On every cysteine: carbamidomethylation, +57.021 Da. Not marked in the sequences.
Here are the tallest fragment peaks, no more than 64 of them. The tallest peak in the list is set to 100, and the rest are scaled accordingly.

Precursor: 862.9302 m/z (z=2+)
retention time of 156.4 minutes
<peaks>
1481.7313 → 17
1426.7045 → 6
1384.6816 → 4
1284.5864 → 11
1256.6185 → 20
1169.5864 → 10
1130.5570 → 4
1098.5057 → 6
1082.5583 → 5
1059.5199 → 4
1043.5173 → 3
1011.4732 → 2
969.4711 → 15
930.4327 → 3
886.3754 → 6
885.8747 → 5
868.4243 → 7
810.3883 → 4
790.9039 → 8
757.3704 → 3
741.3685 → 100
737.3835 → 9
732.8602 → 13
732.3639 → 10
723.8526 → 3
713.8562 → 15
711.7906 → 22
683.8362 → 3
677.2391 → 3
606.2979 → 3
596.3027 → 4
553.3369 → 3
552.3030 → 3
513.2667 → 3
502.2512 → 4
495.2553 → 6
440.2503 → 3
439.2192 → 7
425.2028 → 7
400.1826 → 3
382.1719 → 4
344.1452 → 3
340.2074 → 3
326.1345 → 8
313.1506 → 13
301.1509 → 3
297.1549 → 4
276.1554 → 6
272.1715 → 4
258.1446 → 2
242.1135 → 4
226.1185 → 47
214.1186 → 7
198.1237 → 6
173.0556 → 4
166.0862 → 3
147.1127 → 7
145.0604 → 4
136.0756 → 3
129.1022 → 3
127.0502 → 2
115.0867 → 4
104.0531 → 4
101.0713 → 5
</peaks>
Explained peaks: imm. Q (101.0713); imm. M (104.0531); y1-18 (129.1022); imm. Y (136.0756); b1 (145.0604); y1 (147.1127); b2-18 (226.1185); y2-18 (258.1446); y2 (276.1554); PQS internal (313.1506); PQSS internal (400.1826); y3 (439.2192); PQSSL internal (513.2667); y4 (552.3030); y12-18(2+) (683.8362); y13-18(2+) (732.3639); y13-17(2+) (732.8602); y6 (737.3835); y13(2+) (741.3685); y14(2+) (790.9039); y7 (868.4243); y8 (969.4711); y9 (1082.5583); y10 (1169.5864); y11 (1256.6185); y12 (1384.6816); y13 (1481.7313)
Possible identities:
1) [Carbamyl]-TVPQSSLTMGQLYEK [almost certain, 99%]
PTMs: carbamylation on the N-terminus; Error: +0.4 ppm

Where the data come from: Organism: Homo sapiens. Conditions of this sample: material: cells; strain: 143B.TK- and its rho0 derivative (mixed); method: SILAC labelling, Q Exactive; silac mix: rho0 cells versus parental 143B.TK- cells. Protease used: trypsin. Fragmentation = HCD.